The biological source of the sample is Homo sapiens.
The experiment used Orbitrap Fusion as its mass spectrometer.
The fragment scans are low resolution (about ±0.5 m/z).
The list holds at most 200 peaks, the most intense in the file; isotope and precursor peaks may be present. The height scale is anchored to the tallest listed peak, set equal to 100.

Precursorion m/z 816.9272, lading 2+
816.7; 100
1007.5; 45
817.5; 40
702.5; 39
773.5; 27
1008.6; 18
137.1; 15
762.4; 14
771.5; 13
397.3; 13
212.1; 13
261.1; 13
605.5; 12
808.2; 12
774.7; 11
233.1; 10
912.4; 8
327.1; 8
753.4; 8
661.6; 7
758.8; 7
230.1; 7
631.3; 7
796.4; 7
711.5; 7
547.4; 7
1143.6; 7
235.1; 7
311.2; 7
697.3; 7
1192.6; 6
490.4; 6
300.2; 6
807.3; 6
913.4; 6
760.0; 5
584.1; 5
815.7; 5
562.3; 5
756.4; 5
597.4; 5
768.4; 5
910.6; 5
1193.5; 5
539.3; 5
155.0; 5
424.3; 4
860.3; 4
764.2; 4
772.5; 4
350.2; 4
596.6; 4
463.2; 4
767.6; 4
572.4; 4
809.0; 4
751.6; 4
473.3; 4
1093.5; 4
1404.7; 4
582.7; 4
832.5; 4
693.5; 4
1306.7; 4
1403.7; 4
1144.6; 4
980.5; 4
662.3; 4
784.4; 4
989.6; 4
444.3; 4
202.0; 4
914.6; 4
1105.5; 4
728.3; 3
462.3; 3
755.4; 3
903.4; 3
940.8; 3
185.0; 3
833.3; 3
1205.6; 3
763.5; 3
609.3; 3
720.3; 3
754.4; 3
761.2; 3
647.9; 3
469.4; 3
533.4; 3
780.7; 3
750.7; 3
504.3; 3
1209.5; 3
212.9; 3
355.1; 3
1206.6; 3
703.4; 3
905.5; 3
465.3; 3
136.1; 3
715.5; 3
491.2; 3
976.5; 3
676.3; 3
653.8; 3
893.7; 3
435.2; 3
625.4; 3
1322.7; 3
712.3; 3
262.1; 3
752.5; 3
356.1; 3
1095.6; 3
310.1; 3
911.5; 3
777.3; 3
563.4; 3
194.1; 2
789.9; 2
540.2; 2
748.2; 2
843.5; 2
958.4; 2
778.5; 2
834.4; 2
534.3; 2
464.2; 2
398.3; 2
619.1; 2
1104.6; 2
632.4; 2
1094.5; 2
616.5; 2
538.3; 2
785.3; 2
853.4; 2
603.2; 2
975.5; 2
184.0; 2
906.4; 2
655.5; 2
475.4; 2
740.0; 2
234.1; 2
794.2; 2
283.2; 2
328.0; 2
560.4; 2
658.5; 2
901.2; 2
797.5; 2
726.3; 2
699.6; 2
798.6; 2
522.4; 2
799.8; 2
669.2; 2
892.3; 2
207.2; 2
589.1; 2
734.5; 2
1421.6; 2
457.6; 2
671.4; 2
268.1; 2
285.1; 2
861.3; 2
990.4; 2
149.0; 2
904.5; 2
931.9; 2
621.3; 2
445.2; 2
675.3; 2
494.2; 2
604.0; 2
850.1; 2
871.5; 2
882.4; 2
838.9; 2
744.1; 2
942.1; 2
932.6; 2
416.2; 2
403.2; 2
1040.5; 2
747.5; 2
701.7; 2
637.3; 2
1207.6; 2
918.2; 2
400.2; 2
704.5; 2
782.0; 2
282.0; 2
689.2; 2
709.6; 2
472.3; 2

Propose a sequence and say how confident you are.
NDPYK[Label:13C(6)15N(2)]PHPHDLVGK[Label:13C(6)15N(2)] (high, 99%)

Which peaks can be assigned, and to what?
{"1007.5": "y9", "702.5": "y12²⁺", "773.5": "y7", "1008.6": "y9+i", "137.1": "y1-H2O", "212.1": "y2", "605.5": "b10²⁺", "808.2": "parent-H2O²⁺", "327.1": "b3", "230.1": "b2", "711.5": "b12²⁺", "1143.6": "y10", "311.2": "y3", "1192.6": "b10-NH3", "756.4": "y7-NH3", "910.6": "y8", "1193.5": "b10-NH3+i", "539.3": "y5", "155.0": "y1", "424.3": "y4", "860.3": "b7", "572.4": "y10²⁺", "1404.7": "b12-NH3", "1306.7": "y11", "1144.6": "y10+i", "989.6": "y9-H2O", "202.0": "a2", "609.3": "b5-NH3", "1209.5": "b10", "136.1": "imm(Y)", "676.3": "y6", "1322.7": "b11", "310.1": "b3-NH3", "911.5": "y8+i", "194.1": "y2-H2O", "861.3": "b7+i", "990.4": "y9-H2O+i"}

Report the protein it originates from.
Proto-oncogene c-Rel (REL, Q04864), residues 69 to 82.